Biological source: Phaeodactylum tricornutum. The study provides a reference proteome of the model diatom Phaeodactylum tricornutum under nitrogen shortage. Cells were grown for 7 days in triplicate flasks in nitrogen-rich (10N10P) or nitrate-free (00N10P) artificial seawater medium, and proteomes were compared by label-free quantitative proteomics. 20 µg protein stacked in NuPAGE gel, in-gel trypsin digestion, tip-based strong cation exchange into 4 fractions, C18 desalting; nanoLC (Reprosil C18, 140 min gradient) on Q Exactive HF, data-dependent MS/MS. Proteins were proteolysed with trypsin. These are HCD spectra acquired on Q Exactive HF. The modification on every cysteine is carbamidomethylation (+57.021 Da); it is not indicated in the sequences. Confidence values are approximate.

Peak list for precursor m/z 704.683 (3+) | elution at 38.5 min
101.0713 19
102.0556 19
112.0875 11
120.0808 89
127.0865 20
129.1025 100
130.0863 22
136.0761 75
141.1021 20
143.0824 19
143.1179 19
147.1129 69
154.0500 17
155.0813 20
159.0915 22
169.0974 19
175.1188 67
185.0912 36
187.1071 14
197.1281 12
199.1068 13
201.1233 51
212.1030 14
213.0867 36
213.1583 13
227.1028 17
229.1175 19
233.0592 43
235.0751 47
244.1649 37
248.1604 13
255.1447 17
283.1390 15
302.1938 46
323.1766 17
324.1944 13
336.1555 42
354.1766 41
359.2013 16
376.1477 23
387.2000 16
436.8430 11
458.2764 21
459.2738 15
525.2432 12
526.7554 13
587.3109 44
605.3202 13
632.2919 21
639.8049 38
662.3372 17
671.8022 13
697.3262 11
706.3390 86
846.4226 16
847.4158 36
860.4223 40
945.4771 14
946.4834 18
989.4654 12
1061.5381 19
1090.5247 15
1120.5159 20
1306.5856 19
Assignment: APGQPNKIDTTESWEVSPR (high)
Mods: none; Molecular formula: C91H142N26O32; Backbone bonds with an ion: 11 of 18; Species: Phaeodactylum tricornutum; Precursor neutral mass: 2111.027 Da; Order not shown by the fragments: A1-P2, G3-Q4, P5-I8, D9-T10, S17-P18
Fragment ions: 175.1188 = y(1); 359.2013 = y(3); 458.2764 = y(4); 587.3109 = y(5); 387.2000 = y(6)^2; 860.4223 = y(7); 989.4654 = y(8); 1090.5247 = y(9); 1306.5856 = y(11); 169.0974 = b(2); 354.1766 = b(4); 255.1447 = y(2)-NH3; 141.1021 = a(2); 283.1390 = internal PGQ; 101.0713 = imm. Q; 102.0556 = imm. E; 112.0875 = imm. R-NH3; 159.0915 = imm. W